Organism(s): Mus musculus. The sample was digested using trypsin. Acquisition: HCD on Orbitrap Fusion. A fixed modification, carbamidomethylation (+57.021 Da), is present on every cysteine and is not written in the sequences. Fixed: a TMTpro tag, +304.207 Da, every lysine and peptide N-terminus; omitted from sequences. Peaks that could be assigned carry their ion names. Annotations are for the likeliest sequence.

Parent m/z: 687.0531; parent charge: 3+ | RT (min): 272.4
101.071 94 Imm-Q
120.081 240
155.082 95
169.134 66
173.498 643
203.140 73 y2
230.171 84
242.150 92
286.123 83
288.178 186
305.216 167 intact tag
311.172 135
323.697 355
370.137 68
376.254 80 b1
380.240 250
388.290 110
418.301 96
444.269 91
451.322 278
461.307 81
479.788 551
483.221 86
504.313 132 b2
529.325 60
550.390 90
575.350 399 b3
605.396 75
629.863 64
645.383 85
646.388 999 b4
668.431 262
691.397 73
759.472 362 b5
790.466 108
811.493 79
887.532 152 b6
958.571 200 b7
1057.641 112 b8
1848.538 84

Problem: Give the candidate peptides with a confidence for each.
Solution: AQAALQAVNSVQSGNLAL
Confidence: 99%

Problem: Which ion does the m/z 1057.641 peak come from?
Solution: At m/z 1057.641: b8, corresponding to the first 8 residues (AQAALQAV), charge 1+.

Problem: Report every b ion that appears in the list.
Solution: b1, b2, b3, b4, b5, b6, b7 and b8.

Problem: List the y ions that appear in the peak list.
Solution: y2.